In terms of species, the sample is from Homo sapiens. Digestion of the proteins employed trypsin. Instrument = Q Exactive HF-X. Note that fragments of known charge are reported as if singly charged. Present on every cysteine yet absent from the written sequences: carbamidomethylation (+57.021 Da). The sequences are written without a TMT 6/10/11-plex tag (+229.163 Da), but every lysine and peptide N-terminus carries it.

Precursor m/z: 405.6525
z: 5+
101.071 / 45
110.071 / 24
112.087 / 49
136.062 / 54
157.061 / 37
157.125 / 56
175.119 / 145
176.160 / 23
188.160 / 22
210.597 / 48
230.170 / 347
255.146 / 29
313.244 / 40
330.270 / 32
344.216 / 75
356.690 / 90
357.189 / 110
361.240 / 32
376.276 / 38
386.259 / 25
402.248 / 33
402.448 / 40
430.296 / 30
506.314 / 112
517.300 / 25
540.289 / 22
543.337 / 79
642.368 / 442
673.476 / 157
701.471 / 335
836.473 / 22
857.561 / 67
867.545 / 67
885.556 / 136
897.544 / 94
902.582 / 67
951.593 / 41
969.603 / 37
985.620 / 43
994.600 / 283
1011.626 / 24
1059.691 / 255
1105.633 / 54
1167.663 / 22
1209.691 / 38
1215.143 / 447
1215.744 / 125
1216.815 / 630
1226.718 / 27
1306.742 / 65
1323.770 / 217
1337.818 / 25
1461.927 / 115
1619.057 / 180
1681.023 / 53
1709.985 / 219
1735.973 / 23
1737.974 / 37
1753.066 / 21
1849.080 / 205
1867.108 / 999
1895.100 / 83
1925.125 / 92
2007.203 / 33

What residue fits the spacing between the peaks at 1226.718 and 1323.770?
Gap of 97.052 observed, consistent with residue mass 97.053 for proline (P).

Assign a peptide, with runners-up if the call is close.
NKPSQPKERPR
Estimated confidence: 0.99

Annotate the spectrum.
[(101.071, "imm Q"), (112.087, "imm R-NH3"), (175.119, "y1"), (230.170, "whole tag"), (255.146, "y2-NH3"), (344.216, "b1"), (402.248, "p-NH3(5+)"), (402.448, "p-NH3(5+) iso1"), (506.314, "y6(2+)"), (540.289, "y4-NH3"), (673.476, "a2"), (701.471, "b2"), (857.561, "a4"), (867.545, "b4-H2O"), (885.556, "b4"), (897.544, "y5-NH3"), (994.600, "y6-NH3"), (1011.626, "y6"), (1209.691, "y8-NH3"), (1226.718, "y8"), (1306.742, "y9-NH3"), (1323.770, "y9"), (1681.023, "y10"), (1753.066, "b9")]

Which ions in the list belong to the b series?
b1, b2, b4 and b9.

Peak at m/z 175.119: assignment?
The annotation at m/z 175.119 is y1, which stands for the last residue (R), charge 1+.

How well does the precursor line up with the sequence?
The theoretical value, m/z 405.6525, yields a relative error of +0.1 ppm.